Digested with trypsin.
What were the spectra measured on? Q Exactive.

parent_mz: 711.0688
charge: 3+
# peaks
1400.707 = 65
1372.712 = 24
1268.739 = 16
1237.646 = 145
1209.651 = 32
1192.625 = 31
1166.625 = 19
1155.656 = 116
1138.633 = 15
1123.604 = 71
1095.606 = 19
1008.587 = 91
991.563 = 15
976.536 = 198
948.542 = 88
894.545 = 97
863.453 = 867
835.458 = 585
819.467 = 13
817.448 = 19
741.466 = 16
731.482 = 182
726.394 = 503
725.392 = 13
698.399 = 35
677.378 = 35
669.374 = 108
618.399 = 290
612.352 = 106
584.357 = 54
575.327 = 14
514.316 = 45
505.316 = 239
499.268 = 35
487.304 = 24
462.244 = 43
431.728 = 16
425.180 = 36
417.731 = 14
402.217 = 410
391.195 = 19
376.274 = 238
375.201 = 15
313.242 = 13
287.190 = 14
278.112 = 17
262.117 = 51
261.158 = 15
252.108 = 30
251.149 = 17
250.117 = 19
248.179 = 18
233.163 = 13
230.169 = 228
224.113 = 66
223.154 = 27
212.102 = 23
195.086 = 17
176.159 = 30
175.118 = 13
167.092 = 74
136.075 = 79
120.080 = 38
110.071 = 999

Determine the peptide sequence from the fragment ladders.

The precursor ion at m/z 711.0688 carries charge 3+, so its neutral mass is 2130.185 Da.

The y ladder begins at 19.018 (water plus a proton) and is read from the C-terminus:
y1 376.274: +357.256 = K(+229.16)
y2 505.316: +129.042 = E
y3 618.399: +113.083 = L/I
y4 731.482: +113.083 = L/I
y5 894.545: +163.063 = Y
y6 1008.587: +114.042 = N
y7 1155.656: +147.069 = F
y8 1268.739: +113.083 = L/I
From the final y ion to the full peptide (MH+): 862.45 = a gap, left open

b series, N-terminal end first, starting from the mass of a proton (1.007):
b1 287.190: +286.183 = G with the terminal +229.16
b2 402.217: +115.027 = D
b3 499.268: +97.051 = P
b4 612.352: +113.084 = L/I
b5 669.374: +57.022 = G
b6 726.394: +57.020 = G
b7 863.453: +137.059 = H
b8 976.536: +113.083 = L/I
b9 1123.604: +147.068 = F
b10 1237.646: +114.042 = N
b11 1400.707: +163.061 = Y

Peptide: [+229.1629]-GDPIGGHIFNYLLEK[+229.1629] | calculated mass: 2130.188 Da. The steps do not tell L from I, so the letters chosen there are not shown by the ladders.

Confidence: 0.99
Interpreted peaks: immonium H at 110.071 | b7+ at 863.453 | a7+ at 835.458 | b6+ at 726.394 | b2+ at 402.217 | y3+ at 618.399 | y2+ at 505.316 | y1+ at 376.274 | cleaved tag at 230.169 | b8+ at 976.536 | y4+ at 731.482 | b10+ at 1237.646 | y7+ at 1155.656 | b5+ at 669.374 | b4+ at 612.352 | y5+ at 894.545 | y6+ at 1008.587 | a8+ at 948.542 | immonium Y at 136.075 | GH-CO internal at 167.092 | b9+ at 1123.604 | b11+ at 1400.707 | a4+ at 584.357 | FN internal at 262.117 | PIGGH internal at 462.244 | immonium F at 120.080 | FNY internal at 425.180 | b3+ at 499.268 | a6+ at 698.399 | a10+ at 1209.651 | GGH internal at 252.108 | HI-CO internal at 223.154 | a11+ at 1372.712 | y2-H2O+ at 487.304 | NYL internal at 391.195 | NY-CO internal at 250.117 | a9+ at 1095.606 | HI internal at 251.149 | NY internal at 278.112 | GH internal at 195.086 | y8+ at 1268.739 | y6-NH3+ at 991.563 | IF internal at 261.158 | IFN internal at 375.201 | y7-NH3+ at 1138.633 | PIGGHI internal at 575.327 | b1+ at 287.190 | IF-CO internal at 233.163